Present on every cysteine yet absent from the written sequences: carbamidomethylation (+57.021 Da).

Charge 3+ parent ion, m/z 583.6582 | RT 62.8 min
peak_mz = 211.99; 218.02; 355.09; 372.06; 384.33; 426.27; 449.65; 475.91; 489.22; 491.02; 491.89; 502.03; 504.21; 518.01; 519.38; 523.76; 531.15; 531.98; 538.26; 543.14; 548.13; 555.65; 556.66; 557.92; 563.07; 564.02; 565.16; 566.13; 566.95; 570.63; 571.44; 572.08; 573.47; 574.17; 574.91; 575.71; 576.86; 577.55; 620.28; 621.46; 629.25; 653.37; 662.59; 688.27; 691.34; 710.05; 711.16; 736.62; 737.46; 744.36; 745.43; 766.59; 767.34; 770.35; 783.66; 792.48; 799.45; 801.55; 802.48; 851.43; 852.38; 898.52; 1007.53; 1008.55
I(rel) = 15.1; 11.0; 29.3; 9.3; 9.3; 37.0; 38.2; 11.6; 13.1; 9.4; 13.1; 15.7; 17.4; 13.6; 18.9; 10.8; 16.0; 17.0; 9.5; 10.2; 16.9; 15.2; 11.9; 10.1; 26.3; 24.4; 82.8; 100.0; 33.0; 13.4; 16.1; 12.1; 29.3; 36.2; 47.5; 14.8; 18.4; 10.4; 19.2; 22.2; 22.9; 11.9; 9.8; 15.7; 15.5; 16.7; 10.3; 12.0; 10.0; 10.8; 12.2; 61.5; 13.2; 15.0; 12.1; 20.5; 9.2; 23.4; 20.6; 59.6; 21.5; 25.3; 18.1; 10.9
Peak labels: {"y2": 218.02, "y5": 573.47, "y6": 688.27, "y7": 851.43, "y8++": 475.91, "y9": 1007.53, "y9++": 504.21, "b5": 629.25, "b7": 799.45, "b8": 898.52, "b8++": 449.65, "b11++": 653.37, "b12++": 710.05, "b13++": 766.59, "y7++ or y4-H2O": 426.27, "y7 isotope": 852.38, "y9 isotope": 1008.55}
Proposed sequence: KLQQMLGVYDEILAK - tentative; else KLQQMIGVYDEILAK - tentative
Neutral mass: 1747.953 Da

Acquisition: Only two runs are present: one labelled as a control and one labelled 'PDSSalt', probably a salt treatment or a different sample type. Protease used: trypsin. Dissociation method: CID. MS2 resolution: low (0.5 m/z tolerance).